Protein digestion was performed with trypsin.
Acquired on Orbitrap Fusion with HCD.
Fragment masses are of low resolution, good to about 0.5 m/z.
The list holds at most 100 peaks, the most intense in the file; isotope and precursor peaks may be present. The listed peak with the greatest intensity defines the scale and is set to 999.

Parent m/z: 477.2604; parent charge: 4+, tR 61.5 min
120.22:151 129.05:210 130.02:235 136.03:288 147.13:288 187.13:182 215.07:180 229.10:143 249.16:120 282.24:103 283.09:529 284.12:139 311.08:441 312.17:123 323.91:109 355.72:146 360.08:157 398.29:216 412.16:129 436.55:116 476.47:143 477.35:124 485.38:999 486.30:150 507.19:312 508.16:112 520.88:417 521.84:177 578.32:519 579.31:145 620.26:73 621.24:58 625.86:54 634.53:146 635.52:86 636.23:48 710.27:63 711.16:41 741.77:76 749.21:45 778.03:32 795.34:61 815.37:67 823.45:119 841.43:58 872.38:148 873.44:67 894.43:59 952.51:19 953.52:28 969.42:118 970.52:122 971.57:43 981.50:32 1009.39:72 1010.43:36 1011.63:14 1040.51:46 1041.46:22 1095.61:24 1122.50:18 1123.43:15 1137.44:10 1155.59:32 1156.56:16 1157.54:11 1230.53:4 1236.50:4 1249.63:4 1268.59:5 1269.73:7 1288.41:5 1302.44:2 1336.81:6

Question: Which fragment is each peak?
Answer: y8++ 485.38; a2 283.09; y10++ 578.32; b2 311.08; y9++ 520.88; b4-H2O 507.19; imm. Y 136.03; y1 147.13; y1-NH3 130.02; y1-H2O 129.05; y7 872.38; y8 969.42; b4-H2O 13C 508.16; y8+++ 323.91; b5-H2O 620.26; y6 815.37; y7 13C 873.44; y11-H2O++ 625.86; y9 1040.51; y10 1155.59; y9 13C 1041.46; y10 13C 1156.56; y11 1268.59

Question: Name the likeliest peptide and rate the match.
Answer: FYITIIDAPGHRDFIK
Estimated probability: 0.99
Could also be: none found

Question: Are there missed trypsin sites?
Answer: 1, after R12.

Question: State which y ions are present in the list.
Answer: y1, y6, y7, y8, y9, y10 and y11.

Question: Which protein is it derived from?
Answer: Elongation factor 1-alpha, oocyte form (eef1ao, P17507), residues 85 to 100.

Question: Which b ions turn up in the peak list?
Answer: b2.